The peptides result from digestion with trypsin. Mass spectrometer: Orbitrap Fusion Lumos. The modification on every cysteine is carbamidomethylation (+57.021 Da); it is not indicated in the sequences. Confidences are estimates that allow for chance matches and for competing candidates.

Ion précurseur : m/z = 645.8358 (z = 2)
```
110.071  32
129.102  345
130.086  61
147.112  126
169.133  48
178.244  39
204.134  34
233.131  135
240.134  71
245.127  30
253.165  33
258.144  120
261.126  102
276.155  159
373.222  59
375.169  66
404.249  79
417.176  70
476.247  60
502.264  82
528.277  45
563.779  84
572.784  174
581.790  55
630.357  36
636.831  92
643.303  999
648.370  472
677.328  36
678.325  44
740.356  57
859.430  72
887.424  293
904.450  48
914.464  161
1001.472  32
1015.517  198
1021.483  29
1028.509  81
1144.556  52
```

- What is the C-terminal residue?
  It is lysine (K).

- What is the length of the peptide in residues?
  It has 10 residues.

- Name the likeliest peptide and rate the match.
  LREEDPFKEK (confidence 0.99)

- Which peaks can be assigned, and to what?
  b5 643.303
y5 648.370
y1-H2O 129.102
b7 887.424
b8 1015.517
b9^2+ 572.784
y2 276.155
y1 147.112
y2-H2O 258.144
parent-H2O^2+ 636.831
b9-H2O^2+ 563.779
internal-PFKE 502.264
y3 404.249
a7 859.430
y1-NH3 130.086
internal-PFK 373.222
b6 740.356
b9 1144.556
b4 528.277
y5-H2O 630.357
b2-NH3 253.165
internal-PF 245.127
y8 1021.483
Looks chimeric with: M[+15.9949]INPNNINQSK/2 at m/z 644.82, with b2 261.126, b3 375.169, y4 476.247, y8 914.464, y9 1028.509